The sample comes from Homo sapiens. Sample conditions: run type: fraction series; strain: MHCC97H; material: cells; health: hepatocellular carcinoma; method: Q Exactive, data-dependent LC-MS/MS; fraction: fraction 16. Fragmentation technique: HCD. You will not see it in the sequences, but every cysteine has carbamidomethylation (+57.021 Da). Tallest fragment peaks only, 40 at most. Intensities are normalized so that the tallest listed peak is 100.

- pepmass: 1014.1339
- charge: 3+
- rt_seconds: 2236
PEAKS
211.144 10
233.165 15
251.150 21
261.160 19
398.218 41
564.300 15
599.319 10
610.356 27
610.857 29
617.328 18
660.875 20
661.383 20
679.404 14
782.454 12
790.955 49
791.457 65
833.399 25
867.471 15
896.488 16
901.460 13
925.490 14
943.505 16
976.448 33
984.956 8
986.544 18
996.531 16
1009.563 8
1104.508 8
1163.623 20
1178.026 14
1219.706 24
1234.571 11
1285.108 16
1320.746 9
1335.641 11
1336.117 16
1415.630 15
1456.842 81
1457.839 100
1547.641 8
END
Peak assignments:
564.30	y(6)
833.40	y(9)
1547.64	y(15)
1178.03	y(22)++
1234.57	y(23)++
1285.11	y(24)++
1415.63	y(26)++
976.45	y(27)+++
211.14	b(2)
1104.51	b(19)++
Potential peptides: {"LPCTTLCQVLHAVSHQDSCPGDSSSVGK": "probable"}
Modified residues: only the fixed ones | Elemental formula: C124H202N38O45S3 | Monoisotopic mass: 3039.3848 Da | Precursor mass error: -1.6 ppm | Intensity explained: 17% | Bonds covered: 8 of 27 | Protein's organism: Homo sapiens | Neutral mass: 3039.380 Da